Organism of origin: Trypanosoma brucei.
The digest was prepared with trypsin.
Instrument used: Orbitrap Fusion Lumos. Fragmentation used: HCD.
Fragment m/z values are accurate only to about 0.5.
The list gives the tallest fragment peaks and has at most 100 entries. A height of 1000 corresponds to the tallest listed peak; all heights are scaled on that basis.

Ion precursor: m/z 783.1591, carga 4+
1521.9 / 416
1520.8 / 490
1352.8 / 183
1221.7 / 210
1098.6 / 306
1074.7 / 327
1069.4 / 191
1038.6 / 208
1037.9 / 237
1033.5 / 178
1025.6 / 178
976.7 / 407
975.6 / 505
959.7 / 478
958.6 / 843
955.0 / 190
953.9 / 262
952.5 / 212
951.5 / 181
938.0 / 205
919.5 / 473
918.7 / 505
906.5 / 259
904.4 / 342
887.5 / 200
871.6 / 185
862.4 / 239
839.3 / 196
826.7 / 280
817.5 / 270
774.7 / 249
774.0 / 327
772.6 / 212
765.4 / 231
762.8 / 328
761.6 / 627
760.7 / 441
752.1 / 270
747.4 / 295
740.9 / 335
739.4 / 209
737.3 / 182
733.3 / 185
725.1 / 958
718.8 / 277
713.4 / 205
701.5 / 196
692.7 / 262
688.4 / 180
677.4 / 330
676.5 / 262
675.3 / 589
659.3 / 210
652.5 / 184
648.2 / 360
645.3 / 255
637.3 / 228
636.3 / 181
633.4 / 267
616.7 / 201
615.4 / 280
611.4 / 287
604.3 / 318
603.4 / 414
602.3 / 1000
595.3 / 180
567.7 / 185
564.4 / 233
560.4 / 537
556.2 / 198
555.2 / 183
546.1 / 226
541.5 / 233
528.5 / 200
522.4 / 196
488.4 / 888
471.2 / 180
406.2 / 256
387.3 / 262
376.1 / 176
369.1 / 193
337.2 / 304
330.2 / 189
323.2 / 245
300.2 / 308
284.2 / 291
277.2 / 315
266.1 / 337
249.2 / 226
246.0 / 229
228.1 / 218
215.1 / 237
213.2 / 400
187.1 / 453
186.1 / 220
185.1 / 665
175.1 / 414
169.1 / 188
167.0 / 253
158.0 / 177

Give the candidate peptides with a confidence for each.
APDPPKAPLAPPAAPSMPSDFVASSKPVSGSR
Certainty: near certain
Other possibilities: none

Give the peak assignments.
[(158.0, "y1-NH3"), (169.1, "b2"), (175.1, "y1"), (284.2, "b3"), (406.2, "y4"), (528.5, "b11++"), (602.3, "y6"), (603.4, "y6 M+1"), (611.4, "y12++"), (648.2, "b14++"), (677.4, "b7"), (692.7, "y21+++"), (713.4, "y7-NH3"), (725.1, "y22+++"), (817.5, "y8"), (826.7, "y16++"), (887.5, "b9"), (904.4, "y9"), (918.7, "y18++"), (938.0, "b29+++"), (953.9, "y19++"), (958.6, "b10"), (959.7, "b10 M+1"), (975.6, "y10"), (1074.7, "y11"), (1221.7, "y12"), (1520.8, "y15"), (1521.9, "y15 M+1")]